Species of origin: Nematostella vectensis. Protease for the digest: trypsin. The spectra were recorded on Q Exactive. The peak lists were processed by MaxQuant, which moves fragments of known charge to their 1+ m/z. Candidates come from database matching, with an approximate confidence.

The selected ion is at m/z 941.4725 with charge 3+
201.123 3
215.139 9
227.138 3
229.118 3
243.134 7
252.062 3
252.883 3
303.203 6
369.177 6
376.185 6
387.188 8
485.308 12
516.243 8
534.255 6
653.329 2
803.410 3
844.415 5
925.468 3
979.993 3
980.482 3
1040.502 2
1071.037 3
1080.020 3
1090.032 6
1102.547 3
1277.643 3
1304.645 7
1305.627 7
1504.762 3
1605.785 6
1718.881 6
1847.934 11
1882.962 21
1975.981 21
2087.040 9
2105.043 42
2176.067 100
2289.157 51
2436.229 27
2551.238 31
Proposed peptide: SALDFLAEQEITTVGALREC(cam)WEGVK (very high)
Modifications: carbamidomethylation on C20 | Molecular formula: C124H196N32O41S | Monoisotopic mass: 2821.3956 Da | Mass error: +0.0 ppm | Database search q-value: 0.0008 | Organism: Nematostella vectensis | Neutral mass: 2821.396 Da
Matched peaks: 201.123 -> internal TV, 215.139 -> internal IT, 229.118 -> internal LD, 243.134 -> internal EI, 303.203 -> y3, 369.177 -> b4-H2O, 376.185 -> internal LDF, 387.188 -> b4, 516.243 -> b5-H2O, 534.255 -> b5, 803.410 -> y14 2+, 979.993 -> y17-NH3 2+, 1080.020 -> y19-NH3 2+, 1304.645 -> y11, 1504.762 -> y13, 1718.881 -> y15, 1847.934 -> y16, 1975.981 -> y17, 2087.040 -> y18-H2O, 2105.043 -> y18, 2176.067 -> y19, 2289.157 -> y20, 2436.229 -> y21, 2551.238 -> y22